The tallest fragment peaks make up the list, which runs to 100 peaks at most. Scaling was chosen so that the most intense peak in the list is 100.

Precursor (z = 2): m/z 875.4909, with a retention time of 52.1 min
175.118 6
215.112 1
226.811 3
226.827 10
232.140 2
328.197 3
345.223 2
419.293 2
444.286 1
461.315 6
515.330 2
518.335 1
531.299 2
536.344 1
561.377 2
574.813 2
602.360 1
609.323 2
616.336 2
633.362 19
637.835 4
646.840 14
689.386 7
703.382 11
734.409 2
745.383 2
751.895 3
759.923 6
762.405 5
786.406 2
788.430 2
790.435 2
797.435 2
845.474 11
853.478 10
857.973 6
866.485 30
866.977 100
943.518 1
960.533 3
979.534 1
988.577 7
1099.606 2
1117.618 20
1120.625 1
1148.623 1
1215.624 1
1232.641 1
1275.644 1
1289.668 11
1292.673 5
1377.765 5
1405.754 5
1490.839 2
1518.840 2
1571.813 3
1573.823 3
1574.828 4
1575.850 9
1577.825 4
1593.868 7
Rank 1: (+304.21)-RGDEVVTSSGILGR
Probability: 0.99
Modified residues: a TMTpro tag on the N-terminus
Calculated monoisotopic mass: 1748.9706 Da
Error: -1.9 ppm
Bonds covered: 12 of 13
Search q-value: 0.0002
Organism: Bdellovibrio bacteriovorus
Ions assigned:
y1: 175.12
y2-NH3: 215.11
y2: 232.14
y3-NH3: 328.20
y3: 345.22
b1: 461.32
y5: 515.33
b2: 518.34
b7 2+: 531.30
b8 2+: 574.81
y6: 602.36
b9-H2O 2+: 609.32
b3-NH3: 616.34
b3: 633.36
b10-H2O 2+: 637.84
b10 2+: 646.84
y7: 689.39
b11 2+: 703.38
a4: 734.41
b4-NH3: 745.38
b12 2+: 759.92
b4: 762.41
b13 2+: 788.43
y8: 790.44
precursor-H2O 2+: 866.49
precursor-NH3 2+: 866.98
b6-NH3: 943.52
b6: 960.53
y10: 988.58
y11-H2O: 1099.61
y11: 1117.62
a8: 1120.63
b8: 1148.62
y12-NH3: 1215.62
y12: 1232.64
b10-NH3: 1275.64
y13: 1289.67
b10: 1292.67
a11: 1377.77
b11: 1405.75
a12: 1490.84
b12: 1518.84
b13: 1575.85

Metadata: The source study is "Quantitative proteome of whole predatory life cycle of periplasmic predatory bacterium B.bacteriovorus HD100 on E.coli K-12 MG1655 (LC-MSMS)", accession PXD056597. This sample is of Bdellovibrio bacteriovorus HD100 origin. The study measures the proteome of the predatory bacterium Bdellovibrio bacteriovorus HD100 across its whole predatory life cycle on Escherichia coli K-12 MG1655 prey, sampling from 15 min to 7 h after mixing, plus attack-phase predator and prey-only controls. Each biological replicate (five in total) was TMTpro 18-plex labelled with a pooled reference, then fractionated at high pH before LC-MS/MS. Experimental condition: strain: HD100 and K-12 MG1655; material: cell pellet; genotype: wild type; medium: Ca/HEPES buffer. Digestion of the proteins employed trypsin. MS/MS acquired on Orbitrap Fusion Lumos.